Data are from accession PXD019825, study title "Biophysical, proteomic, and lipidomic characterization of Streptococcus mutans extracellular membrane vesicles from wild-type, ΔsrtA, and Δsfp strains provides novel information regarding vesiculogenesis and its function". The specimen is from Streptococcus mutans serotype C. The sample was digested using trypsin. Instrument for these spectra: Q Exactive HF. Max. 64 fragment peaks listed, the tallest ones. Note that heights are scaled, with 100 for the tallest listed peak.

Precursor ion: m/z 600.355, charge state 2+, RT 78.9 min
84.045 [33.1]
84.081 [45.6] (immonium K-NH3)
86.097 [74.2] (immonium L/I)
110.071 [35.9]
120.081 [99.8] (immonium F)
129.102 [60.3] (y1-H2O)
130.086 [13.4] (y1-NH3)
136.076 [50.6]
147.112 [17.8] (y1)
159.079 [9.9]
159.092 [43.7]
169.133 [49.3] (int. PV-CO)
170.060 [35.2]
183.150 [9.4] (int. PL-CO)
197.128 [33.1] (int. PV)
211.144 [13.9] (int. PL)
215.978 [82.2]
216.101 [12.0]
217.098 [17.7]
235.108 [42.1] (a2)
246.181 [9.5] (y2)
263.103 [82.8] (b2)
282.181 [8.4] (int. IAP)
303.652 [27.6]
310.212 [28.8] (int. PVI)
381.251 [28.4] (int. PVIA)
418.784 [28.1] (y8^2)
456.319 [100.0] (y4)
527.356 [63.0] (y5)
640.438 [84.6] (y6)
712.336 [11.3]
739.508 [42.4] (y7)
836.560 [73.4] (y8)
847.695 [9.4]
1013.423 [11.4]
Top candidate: FDTPVIAPLVK (almost certain)
PTMs: none
Molecular formula: C58H94N12O15
Calculated mass: 1198.6962 Da
Intensity explained: 73%
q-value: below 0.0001
Protein match: Threonine synthase (IGS65_007990, A0AAX1K1Z2)